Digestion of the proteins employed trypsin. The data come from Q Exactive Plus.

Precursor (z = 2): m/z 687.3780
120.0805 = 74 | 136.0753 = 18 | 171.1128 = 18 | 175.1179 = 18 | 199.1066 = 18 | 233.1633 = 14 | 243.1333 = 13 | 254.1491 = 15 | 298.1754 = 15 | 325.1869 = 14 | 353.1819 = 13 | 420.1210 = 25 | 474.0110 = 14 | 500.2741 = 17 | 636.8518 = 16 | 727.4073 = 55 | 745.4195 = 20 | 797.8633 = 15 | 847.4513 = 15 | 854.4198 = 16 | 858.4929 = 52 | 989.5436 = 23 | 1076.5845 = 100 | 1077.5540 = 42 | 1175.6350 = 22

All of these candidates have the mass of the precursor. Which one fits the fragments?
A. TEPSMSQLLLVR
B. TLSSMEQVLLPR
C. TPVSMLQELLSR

Answer: C

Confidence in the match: 0.99
Interpreted peaks: 175.12 = y1, 745.42 = y6, 858.49 = y7, 989.54 = y8, 1076.58 = y9, 1175.64 = y10, 636.85 = y11(2+), 199.11 = b2, 298.18 = b3, 727.41 = y6-18, 171.11 = a2, 243.13 = internal EL